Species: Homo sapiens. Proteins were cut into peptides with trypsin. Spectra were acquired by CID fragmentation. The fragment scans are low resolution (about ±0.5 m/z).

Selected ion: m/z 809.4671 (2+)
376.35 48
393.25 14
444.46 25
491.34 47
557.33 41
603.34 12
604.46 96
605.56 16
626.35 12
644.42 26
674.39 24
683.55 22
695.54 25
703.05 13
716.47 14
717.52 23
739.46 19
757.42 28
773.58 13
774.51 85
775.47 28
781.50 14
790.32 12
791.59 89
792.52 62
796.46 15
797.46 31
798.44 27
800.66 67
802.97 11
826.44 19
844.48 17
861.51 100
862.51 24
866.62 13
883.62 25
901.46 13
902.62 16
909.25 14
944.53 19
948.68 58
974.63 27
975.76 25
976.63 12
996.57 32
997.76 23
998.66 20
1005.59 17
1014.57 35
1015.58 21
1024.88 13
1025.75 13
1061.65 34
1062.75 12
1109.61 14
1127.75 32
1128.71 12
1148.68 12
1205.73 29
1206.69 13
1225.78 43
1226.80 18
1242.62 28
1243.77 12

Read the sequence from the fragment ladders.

Precursor neutral mass is 1616.920 Da (m/z 809.4671, charge state 2+).

y ladder (C-terminus first), start = water + proton (19.018):
y1 376.35: +357.33 = K(+229.16)
y2 491.34: +114.99 = D
y3 604.46: +113.12 = L/I
y4 717.52: +113.06 = L/I
y5 774.51: +56.99 = G
y6 861.51: +87.00 = S
y7 974.63: +113.12 = L/I
y8 1061.65: +87.02 = S
y9 1148.68: +87.03 = S
y10 1205.73: +57.05 = G
Between the last y ion and the whole peptide (MH+): 412.20 = a stretch of undetermined residues

Reading from the N-terminal end, the b series starts at a proton (1.007):
b ion 557.33: +556.32 = a stretch of undetermined residues
b ion 644.42: +87.09 = S
b ion 757.42: +113.00 = L/I
b ion 844.48: +87.06 = S
b ion 901.46: +56.98 = G
b ion 1014.57: +113.11 = L/I
b ion 1127.75: +113.18 = L/I
b ion 1242.62: +114.87 = D
Whole peptide (MH+, less water) minus the last b ion: 357.30 = K(+229.16)

Result: [gap 412.20]GSSLSGLLDK(tmt), incomplete where a mass is shown. L stands for leucine or isoleucine, which have the same mass.

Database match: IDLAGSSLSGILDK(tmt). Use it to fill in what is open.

412.20 Da is IDLA, whose residues add up to 412.232.
The whole peptide comes to 1616.919 Da, against 1616.920 measured.

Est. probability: 99%
Ions assigned:
376.35 → y1
491.34 → y2
604.46 → y3
717.52 → y4
774.51 → y5
861.51 → y6
974.63 → y7
1061.65 → y8
1148.68 → y9
1205.73 → y10
603.34 → y10^2
695.54 → y12^2
557.33 → b6
644.42 → b7
757.42 → b8
844.48 → b9
901.46 → b10
1014.57 → b11
1127.75 → b12
1242.62 → b13
626.35 → b7-H2O
739.46 → b8-H2O
826.44 → b9-H2O
996.57 → b11-H2O
1109.61 → b12-H2O
800.66 → p-H2O^2
605.56 → y3+i
775.47 → y5+i
862.51 → y6+i
997.76 → b11-H2O+i
1015.58 → b11+i
1062.75 → y8+i
1128.71 → b12+i
1206.69 → y10+i
1243.77 → b13+i